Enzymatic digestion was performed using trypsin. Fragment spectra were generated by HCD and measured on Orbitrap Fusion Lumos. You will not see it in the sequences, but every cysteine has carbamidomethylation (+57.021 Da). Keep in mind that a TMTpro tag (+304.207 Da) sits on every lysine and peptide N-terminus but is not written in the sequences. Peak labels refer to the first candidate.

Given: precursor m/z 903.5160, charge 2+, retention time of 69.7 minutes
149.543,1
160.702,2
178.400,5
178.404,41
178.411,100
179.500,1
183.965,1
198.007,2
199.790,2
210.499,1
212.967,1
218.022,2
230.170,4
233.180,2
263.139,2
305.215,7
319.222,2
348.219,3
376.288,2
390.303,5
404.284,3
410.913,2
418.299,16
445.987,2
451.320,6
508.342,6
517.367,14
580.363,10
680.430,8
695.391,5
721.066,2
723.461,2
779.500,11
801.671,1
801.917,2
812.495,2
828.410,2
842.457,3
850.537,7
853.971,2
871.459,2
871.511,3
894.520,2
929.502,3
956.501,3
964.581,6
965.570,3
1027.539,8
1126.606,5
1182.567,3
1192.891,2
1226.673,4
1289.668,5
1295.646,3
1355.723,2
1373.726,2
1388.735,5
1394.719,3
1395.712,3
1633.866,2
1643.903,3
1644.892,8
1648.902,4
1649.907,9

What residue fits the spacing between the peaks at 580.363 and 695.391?
The distance between the peaks is 115.028, which fits the residue mass of aspartate (D), 115.027.

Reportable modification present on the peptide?
No modifications to list.

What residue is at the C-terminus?
Lysine (K)

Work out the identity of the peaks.
ion	m/z
y1+	451.320
y2+	580.363
y3+	695.391
y4+	842.457
y5+	956.501
y6+	1027.539
y7+	1126.606
y8+	1289.668
y9+	1388.735
b1+	418.299
b2+	517.367
b3+	680.430
b4+	779.500
b5+	850.537
b6+	964.581
b8+	1226.673
b9+	1355.723
a1+	390.303
prec-H2O++	894.520
whole tag	305.215

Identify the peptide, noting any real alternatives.
LVYVANFDEK
P(correct): 99%

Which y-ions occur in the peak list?
y1, y2, y3, y4, y5, y6, y7, y8 and y9.

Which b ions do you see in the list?
b1, b2, b3, b4, b5, b6, b8 and b9.